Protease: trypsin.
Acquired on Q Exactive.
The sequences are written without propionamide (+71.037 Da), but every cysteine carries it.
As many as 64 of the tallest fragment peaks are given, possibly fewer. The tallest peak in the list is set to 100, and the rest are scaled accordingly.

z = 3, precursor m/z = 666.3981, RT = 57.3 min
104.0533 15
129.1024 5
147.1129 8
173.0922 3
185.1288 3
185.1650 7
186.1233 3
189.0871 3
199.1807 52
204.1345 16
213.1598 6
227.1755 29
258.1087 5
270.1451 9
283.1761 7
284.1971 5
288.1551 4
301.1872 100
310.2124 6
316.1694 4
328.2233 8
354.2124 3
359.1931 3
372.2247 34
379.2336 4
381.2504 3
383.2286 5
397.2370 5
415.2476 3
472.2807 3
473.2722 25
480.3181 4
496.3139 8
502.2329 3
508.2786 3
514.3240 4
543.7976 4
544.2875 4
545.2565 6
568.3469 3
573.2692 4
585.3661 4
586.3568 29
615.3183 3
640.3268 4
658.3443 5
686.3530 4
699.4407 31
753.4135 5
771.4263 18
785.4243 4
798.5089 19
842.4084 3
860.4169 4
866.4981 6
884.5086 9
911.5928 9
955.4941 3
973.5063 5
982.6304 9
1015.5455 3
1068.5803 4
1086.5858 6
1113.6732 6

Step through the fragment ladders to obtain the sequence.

In neutral form, the 3+ precursor at m/z 666.3981 has a mass of 1996.172 Da.

y ions, from the C-terminus, starting at water plus a proton (19.018):
y1 147.1129: +128.0951 = K
y2 204.1345: +57.0216 = G
y3 301.1872: +97.0527 = P
y4 372.2247: +71.0375 = A
y5 473.2722: +101.0475 = T
y6 586.3568: +113.0846 = L/I
y7 699.4407: +113.0839 = L/I
y8 798.5089: +99.0682 = V
y9 911.5928: +113.0839 = L/I
y10 982.6304: +71.0376 = A
y11 1113.6732: +131.0428 = M
From the final y ion to the whole peptide (MH+): 883.51 = an open gap

Reading from the N-terminal end, the b series starts at a proton (1.007):
b2 227.1755: +226.1682 = tentatively L/I + L/I
b3 328.2233: +101.0478 = T
b5 514.3240: +186.1007 = maybe S + V; order not shown
b6 585.3661: +71.0421 = A
b? 771.4263: +186.0602 = maybe W, or A + D, or E + G; order not shown
b? 884.5086: +113.0823 = L/I
b? 1015.5455: +131.0369 = M
b? 1086.5858: +71.0403 = A

The steps fix <226.1682>T<186.1007>A<186.0602>LMALVLLTAPGK, where a mass stands for residues that they leave open. L is written for L/I.

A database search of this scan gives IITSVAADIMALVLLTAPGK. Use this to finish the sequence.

Gap 226.1682 -> II (226.168)
Gap 186.1007 -> SV (186.100)
Gap 186.0602 -> AD (186.064)
Peptide mass: 1996.164 Da (calculated).

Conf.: firm, 99%
Fragment matches:
y1	147.1129
y2	204.1345
y3	301.1872
y4	372.2247
y5	473.2722
y6	586.3568
y7	699.4407
y8	798.5089
y9	911.5928
y10	982.6304
y11	1113.6732
b2	227.1755
b3	328.2233
b5	514.3240
b6	585.3661
b8	771.4263
b9	884.5086
b10	1015.5455
b11	1086.5858
y1-H2O	129.1024
y2-H2O	186.1233
y3-H2O	283.1761
y4-H2O	354.2124
y6-H2O	568.3469
b3-H2O	310.2124
b5-H2O	496.3139
b8-H2O	753.4135
b9-H2O	866.4981
b11-H2O	1068.5803
a2	199.1807
internal-TA	173.0922
internal-AL	185.1288
internal-LV-CO	185.1650
internal-TS	189.0871
internal-LV	213.1598
internal-AAD	258.1087
internal-TAP	270.1451
internal-ALV	284.1971
internal-TSV	288.1551
internal-IMA	316.1694
internal-TSVA	359.1931
internal-LTAP	383.2286
imm M	104.0533